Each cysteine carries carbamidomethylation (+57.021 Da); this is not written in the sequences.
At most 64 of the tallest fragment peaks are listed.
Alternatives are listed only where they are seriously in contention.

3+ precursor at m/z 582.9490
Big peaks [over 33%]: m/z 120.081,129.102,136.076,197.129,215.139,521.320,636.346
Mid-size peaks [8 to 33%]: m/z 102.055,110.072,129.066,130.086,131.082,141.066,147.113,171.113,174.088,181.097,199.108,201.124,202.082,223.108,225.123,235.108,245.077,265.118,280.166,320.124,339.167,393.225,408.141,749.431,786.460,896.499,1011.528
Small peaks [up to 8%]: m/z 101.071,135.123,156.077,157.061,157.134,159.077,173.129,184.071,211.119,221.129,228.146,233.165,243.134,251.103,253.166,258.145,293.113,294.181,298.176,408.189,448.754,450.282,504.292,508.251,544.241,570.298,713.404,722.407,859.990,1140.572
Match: ELNSYEDFLDARFK (prob. 0.99)
Mods: none; Molecular formula: C79H115N19O26; Theoretical neutral mass: 1745.8261 Da; Precursor error: -0.5 ppm; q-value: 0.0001; Neutral mass: 1745.825 Da; Order taken from the database: E1-L2, N3-Y5
Peaks accounted for: 120.081 (imm(F)); 129.102 (y1-H2O); 136.076 (imm(Y)); 215.139 (a2); 521.320 (y4); 636.346 (y5); 223.108 (int. SY-CO); 749.431 (y6); 102.055 (a1); 147.113 (y1); 130.086 (y1-NH3); 896.499 (y7); 1011.528 (y8); 225.123 (b2-H2O); 202.082 (int. NS); 174.088 (int. NS-CO); 265.118 (int. YE-CO); 408.141 (int. YED); 245.077 (int. ED); 339.167 (b3-H2O); 1140.572 (y9); 243.134 (b2); 251.103 (int. SY); 450.282 (y3); 184.071 (int. NS-H2O); 448.754 (y7(2+)); 294.181 (y2); 504.292 (y4-NH3); 293.113 (int. YE); 228.146 (int. AR)

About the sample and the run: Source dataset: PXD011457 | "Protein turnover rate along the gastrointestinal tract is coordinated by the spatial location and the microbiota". Organism of origin: Mus musculus. Recorded for this sample: fraction: SAX fraction pH 3. For digestion, trypsin was used. Fragmentation by HCD.